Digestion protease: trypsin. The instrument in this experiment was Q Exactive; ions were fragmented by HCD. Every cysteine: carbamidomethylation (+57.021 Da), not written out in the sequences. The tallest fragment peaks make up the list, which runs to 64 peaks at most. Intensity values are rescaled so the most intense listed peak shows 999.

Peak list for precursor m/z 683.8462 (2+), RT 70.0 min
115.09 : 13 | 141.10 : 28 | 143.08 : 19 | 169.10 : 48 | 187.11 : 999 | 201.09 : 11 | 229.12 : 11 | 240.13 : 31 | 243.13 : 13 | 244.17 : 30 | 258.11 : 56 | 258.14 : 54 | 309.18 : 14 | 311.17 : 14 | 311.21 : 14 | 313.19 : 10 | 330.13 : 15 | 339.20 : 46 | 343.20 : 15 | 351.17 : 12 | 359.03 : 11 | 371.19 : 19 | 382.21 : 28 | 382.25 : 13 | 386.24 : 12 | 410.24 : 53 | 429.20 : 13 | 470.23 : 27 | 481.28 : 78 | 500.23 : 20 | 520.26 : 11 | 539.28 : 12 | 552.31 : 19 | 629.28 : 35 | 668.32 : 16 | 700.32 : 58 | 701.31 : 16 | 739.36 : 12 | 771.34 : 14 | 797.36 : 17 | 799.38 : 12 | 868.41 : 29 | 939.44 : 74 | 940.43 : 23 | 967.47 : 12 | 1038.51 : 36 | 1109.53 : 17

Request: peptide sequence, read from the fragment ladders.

Neutral precursor mass: 1365.678 Da, from m/z 683.8462 at charge 2+.

In the b series, reading runs from the N-terminus and begins at a proton (1.007):
b2 143.08: +142.07 = tentatively A + A
b3 258.11: +115.03 = D
b4 371.19: +113.08 = L/I
b5 500.23: +129.04 = E
b6 629.28: +129.05 = E
b7 700.32: +71.04 = A
b8 797.36: +97.04 = P
b9 868.41: +71.05 = A
b10 939.44: +71.03 = A
b11 1038.51: +99.07 = V
MH+ less water exceeds the last b ion by 310.16, corresponding to a gap, not read here

That gives [gap 142.07]DLEEAPAAV[gap 310.16]; these steps do not settle the rest. Each L may be isoleucine.

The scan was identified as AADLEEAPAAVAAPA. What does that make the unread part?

Gap 142.07 -> AA (142.074)
Gap 310.16 -> AAPA (310.164)
Total: 1365.678 Da calculated, 1365.678 Da from the precursor.

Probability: 0.99
Fragment assignments:
| m/z | ion |
|---|---|
| 115.09 | a2 |
| 143.08 | b2 |
| 169.10 | y2-H2O |
| 187.11 | y2 |
| 201.09 | internal EA |
| 229.12 | internal DL |
| 240.13 | y3-H2O |
| 243.13 | internal LE |
| 258.11 | b3 |
| 258.14 | y3 |
| 311.17 | y4-H2O |
| 313.19 | internal AAVA |
| 330.13 | internal EEA |
| 339.20 | internal PAAV |
| 343.20 | a4 |
| 371.19 | b4 |
| 410.24 | internal PAAVA |
| 429.20 | internal ADLE |
| 481.28 | internal PAAVAA |
| 500.23 | b5 |
| 629.28 | b6 |
| 700.32 | b7 |
| 797.36 | b8 |
| 868.41 | b9 |
| 939.44 | b10 |
| 1038.51 | b11 |